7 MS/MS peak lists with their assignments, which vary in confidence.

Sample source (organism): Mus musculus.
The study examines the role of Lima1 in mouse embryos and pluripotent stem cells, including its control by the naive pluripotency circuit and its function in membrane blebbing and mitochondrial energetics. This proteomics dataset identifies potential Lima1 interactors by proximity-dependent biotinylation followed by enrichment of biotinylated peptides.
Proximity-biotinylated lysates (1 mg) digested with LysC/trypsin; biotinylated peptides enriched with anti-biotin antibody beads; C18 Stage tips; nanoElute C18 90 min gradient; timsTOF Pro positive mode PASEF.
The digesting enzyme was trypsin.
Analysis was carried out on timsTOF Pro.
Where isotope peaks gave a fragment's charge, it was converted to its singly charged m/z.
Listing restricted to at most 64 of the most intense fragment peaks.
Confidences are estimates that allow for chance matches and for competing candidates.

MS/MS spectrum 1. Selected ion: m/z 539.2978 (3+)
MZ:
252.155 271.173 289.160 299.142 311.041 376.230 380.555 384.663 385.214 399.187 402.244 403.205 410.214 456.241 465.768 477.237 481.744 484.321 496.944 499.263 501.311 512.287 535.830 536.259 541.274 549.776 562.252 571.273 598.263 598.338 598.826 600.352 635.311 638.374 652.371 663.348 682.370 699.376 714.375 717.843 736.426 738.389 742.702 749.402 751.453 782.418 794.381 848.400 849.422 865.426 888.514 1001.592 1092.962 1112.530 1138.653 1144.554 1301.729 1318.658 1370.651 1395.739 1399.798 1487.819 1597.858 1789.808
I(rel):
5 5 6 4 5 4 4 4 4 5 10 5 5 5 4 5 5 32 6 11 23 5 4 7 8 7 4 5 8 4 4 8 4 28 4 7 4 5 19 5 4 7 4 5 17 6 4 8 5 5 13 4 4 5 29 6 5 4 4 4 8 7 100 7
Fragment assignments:
* 289.160 = y3+ +GGR
* 402.244 = y4+ +L
* 501.311 = y5+ +V
* 638.374 = y6+ +H
* 751.453 = y7+ +I
* 376.230 = y7++
* 888.514 = y8+ +H
* 1001.592 = y9+ +L
* 1138.653 = y10+ +H
* 1301.729 = y11+ +Y
* 1487.819 = y13+ +SV
* 865.426 = b7+
* 385.214 = y4-NH3+
* 598.263 = b5-NH3+
* 299.142 = b5-H2O++
* 848.400 = b7-NH3+
* 549.776 = b9-NH3++
Suggested sequence: QSVYHLHIHVLGGR
Est. probability: 50%
Not ruled out: QSVYHIHLHVLGGR [50%]
I/L variants: identical fragment masses.

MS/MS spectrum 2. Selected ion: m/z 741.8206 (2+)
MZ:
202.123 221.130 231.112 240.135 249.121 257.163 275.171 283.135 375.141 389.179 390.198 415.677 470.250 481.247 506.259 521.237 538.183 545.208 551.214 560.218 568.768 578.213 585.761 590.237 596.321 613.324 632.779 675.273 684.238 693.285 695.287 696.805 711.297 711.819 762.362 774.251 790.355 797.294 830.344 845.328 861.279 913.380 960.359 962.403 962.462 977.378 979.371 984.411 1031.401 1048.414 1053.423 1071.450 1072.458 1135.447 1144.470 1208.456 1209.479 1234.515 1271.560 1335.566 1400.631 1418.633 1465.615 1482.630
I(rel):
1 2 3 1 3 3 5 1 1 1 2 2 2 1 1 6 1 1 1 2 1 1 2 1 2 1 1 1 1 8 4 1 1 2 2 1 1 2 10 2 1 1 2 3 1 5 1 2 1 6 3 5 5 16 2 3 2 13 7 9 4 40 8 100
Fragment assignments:
* 275.171 = y2+ +QK
* 390.198 = y3+ +D
* 521.237 = y4+ +M
* 693.285 = y6+ +GD
* 830.344 = y7+ +H
* 415.677 = y7++
* 977.378 = y8+ +M[Oxidation]
* 1048.414 = y9+ +A
* 1135.447 = y10+ +S
* 1234.515 = y11+ +V
* 1335.566 = y12+ +T
* 249.121 = b2+ +FT
* 506.259 = b5+ +VSA
* 790.355 = b7+ +M[Oxidation]H
* 962.403 = b9+ +GD
* 1208.456 = b11+ +MD
* 675.273 = y6-H2O+
* 913.380 = y8-CH4SO+
* 960.359 = y8-NH3+
* 984.411 = y9-CH4SO+
* 1071.450 = y10-CH4SO+
* 1271.560 = y12-CH4SO+
* 231.112 = b2-H2O+
* 1144.470 = b11-CH4SO+
* 221.130 = a2+
* 762.362 = a7+
* 1482.630 = precursor+
* 1072.458 = y10-CH4SO+ isotope
Suggested sequence: FTVSAM[Oxidation]HGDMDQK
Est. probability: 99%
Not ruled out: none in contention

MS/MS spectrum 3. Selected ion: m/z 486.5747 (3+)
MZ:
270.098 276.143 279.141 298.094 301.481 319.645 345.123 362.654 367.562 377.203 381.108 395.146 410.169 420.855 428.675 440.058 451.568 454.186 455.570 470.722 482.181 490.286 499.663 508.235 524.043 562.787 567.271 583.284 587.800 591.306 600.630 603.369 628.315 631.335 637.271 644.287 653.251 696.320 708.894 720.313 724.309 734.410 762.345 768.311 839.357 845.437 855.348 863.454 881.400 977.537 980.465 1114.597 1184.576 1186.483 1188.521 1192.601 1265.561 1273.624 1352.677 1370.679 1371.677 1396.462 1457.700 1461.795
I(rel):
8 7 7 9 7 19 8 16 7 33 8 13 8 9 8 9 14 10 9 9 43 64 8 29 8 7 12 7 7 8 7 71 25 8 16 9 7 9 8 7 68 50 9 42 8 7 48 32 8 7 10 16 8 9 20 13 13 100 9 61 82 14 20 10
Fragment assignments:
* 377.203 = y3+ +TEK
* 490.286 = y4+ +L
* 603.369 = y5+ +I
* 734.410 = y6+ +M
* 863.454 = y7+ +E
* 1273.624 = y10+ +C[Carbamidomethyl]HI
* 1370.679 = y11+ +P
* 345.123 = b3+ +SPC[Carbamidomethyl]
* 482.181 = b4+ +H
* 724.309 = b6+ +IE
* 362.654 = b6++
* 855.348 = b7+ +M
* 845.437 = y7-H2O+
* 628.315 = y10-H2O++
* 1352.677 = y11-H2O+
* 454.186 = a4+
* 298.094 = int C[Carbamidomethyl]H
* 395.146 = int PC[Carbamidomethyl]H
* 508.235 = int PC[Carbamidomethyl]HI
* 637.271 = int PC[Carbamidomethyl]HIE
* 768.311 = int PC[Carbamidomethyl]HIEM
* 1371.677 = y11+ isotope
Suggested sequence: SPC[Carbamidomethyl]HIEMILTEK
Est. probability: 99%
Not ruled out: none in contention

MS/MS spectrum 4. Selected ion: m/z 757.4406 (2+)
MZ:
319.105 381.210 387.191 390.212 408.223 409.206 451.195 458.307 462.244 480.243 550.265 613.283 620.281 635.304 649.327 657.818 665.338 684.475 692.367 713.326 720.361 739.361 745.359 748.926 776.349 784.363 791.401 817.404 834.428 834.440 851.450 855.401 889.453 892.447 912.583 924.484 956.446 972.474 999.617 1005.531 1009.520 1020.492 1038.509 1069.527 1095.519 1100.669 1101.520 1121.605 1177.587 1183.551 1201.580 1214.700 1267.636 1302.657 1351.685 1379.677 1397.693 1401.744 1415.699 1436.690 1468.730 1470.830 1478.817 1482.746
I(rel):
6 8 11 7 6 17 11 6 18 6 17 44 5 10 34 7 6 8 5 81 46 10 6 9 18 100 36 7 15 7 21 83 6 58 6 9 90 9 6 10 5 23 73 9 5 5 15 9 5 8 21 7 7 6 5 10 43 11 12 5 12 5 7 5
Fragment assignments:
* 458.307 = y4+
* 684.475 = y6+ +IL
* 912.583 = y8+ +DI
* 999.617 = y9+ +S
* 1100.669 = y10+ +T
* 1214.700 = y11+ +N
* 748.926 = precursor-NH3++
Suggested sequence: WINTSDIILIGLR
Est. probability: 80%
Not ruled out: none in contention

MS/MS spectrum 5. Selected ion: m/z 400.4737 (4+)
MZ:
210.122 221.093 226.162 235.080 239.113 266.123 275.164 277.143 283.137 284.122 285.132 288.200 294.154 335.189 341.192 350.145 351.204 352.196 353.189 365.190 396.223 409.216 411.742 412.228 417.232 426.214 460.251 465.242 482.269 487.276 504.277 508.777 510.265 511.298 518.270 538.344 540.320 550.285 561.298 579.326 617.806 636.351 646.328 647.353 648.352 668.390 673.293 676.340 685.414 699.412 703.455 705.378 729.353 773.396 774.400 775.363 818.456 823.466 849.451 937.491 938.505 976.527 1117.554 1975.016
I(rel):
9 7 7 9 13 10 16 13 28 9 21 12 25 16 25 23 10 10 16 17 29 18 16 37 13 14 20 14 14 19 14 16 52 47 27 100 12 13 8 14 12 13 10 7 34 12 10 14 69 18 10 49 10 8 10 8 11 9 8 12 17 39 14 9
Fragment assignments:
* 341.192 = y3+ +HGK
* 412.228 = y4+ +A
* 511.298 = y5+ +V
* 648.352 = y6+ +H
* 705.378 = y7+ +G
* 353.189 = y7++
* 818.456 = y8+ +I
* 460.251 = y9++ +T
* 976.527 = y10+ +G
* 283.137 = b3+ +QAT[Dehydrated]
* 396.223 = b4+ +I
* 510.265 = b5+ +N
* 482.269 = a5+
* 266.123 = int AHG
* 294.154 = int GHV
* 365.190 = int GHVA
* 409.216 = int TIGH
Suggested sequence: QAT[Dehydrated]INIGTIGHVAHGK
Est. probability: 20%
Not ruled out: QATINIGT[Dehydrated]IGHVAHGK [20%]
The doubt is over which residue is modified.

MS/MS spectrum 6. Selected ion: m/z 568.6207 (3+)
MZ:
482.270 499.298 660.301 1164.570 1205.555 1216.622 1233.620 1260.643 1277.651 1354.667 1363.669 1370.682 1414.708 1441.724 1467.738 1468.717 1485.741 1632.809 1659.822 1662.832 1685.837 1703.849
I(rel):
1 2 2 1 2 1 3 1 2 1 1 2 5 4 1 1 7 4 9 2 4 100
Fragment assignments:
* 499.298 = y4+
* 1164.570 = y11+
* 1277.651 = y12+ +I
* 1414.708 = y13+ +H
* 1485.741 = y14+ +A
* 1632.809 = y15+ +F
* 1205.555 = b12+
* 660.301 = b13++ +N
* 482.270 = y4-NH3+
* 1467.738 = y14-H2O+
* 1468.717 = y14-NH3+
* 1703.849 = precursor+
Suggested sequence: AFAHITGGGLLENIPR + a calcium ion in place of two protons (+37.947 Da) (site open)
Est. probability: 40%
Not ruled out: none in contention

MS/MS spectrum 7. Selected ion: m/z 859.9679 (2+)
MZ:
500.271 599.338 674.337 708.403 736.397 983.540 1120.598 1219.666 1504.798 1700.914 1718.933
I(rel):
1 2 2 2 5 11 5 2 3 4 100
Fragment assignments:
* 674.337 = y5+
* 983.540 = y8+ +PLV
* 1120.598 = y9+ +H
* 1219.666 = y10+ +V
* 1504.798 = y13+ +GVE
* 500.271 = b5+
* 599.338 = b6+ +V
* 736.397 = b7+ +H
* 708.403 = a7+
* 1718.933 = precursor+
Suggested sequence: TLGVEVHPLVFHTNR
Est. probability: 90%
Not ruled out: none in contention